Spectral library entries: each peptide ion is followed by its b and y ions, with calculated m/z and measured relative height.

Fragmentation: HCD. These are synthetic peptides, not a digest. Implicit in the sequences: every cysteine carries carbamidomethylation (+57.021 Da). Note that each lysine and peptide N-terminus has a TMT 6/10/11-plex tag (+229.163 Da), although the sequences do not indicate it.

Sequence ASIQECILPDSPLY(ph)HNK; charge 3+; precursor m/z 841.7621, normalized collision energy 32
314.192|10 = y3++
376.276|46 = y1
388.239|21 = b2
435.707|13 = y4++
490.319|28 = y2
501.323|16 = b3
540.776|60 = y6++
584.292|84 = y7++
627.378|29 = y3
629.382|22 = b4
690.332|100 = y9++
746.874|12 = y10++
758.425|32 = b5
870.407|10 = y4
918.455|53 = b6
1031.539|47 = b7
1080.544|18 = y6
1144.623|55 = b8
1167.576|15 = y7
1356.703|15 = b10
1379.656|37 = y9

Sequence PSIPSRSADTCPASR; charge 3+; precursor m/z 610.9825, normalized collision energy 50
175.119|100 = y1
262.151|9 = y2
333.188|5 = y3
414.255|89 = b2
430.241|30 = y4
434.266|4 = b6++
527.339|45 = b3
570.814|41 = b9++
590.271|11 = y5
691.319|43 = y6
701.353|4 = b11++
711.424|8 = b5
806.346|6 = y7
964.415|10 = y9

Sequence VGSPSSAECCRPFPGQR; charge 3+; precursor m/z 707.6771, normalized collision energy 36
175.119|67 = y1
303.178|3 = y2
329.239|33 = b1
360.199|6 = y3
386.260|14 = b2
429.241|6 = y7++
457.252|44 = y4
473.292|42 = b3
509.256|6 = y8++
589.271|31 = y9++
604.320|8 = y5
657.377|22 = b5
701.373|100 = y6
710.829|33 = b11++
744.409|25 = b6
759.356|6 = b12++
815.446|25 = b7
824.870|31 = y14++
832.890|36 = b13++
868.386|14 = y15++
896.896|69 = y16++
909.927|22 = b15++
944.489|33 = b8
973.956|42 = b16++
1104.519|6 = b9

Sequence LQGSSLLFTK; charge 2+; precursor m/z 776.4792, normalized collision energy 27
343.254|100 = b1
376.276|54 = y1
471.313|50 = b2
477.323|55 = y2
528.334|20 = b3
605.356|5 = y9++
615.366|18 = b4
624.392|65 = y3
702.398|21 = b5
737.476|49 = y4
815.482|37 = b6
850.560|17 = y5
928.567|49 = b7
937.592|21 = y6
1024.624|10 = y7
1075.635|26 = b8
1081.646|33 = y8
1176.683|14 = b9
1209.704|45 = y9

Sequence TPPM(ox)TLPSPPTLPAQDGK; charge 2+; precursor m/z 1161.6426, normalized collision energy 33
331.218|53 = b1
376.276|9 = y1
428.271|2 = b2
433.297|100 = y2
548.324|15 = y3
626.859|14 = y10++
672.359|4 = b4
676.383|15 = y4
718.901|4 = y12++
747.420|2 = y5
773.406|12 = b5
775.443|2 = y13++
844.473|70 = y6
886.491|31 = b6
948.011|2 = y16++
957.557|7 = y7
983.543|1 = b7
996.537|50 = y17++
1058.604|4 = y8
1070.575|12 = b8
1155.657|7 = y9
1252.710|40 = y10
1339.742|3 = y11
1365.729|1 = b11
1436.795|37 = y12
1478.813|3 = b12
1549.879|4 = y13
1650.926|1 = y14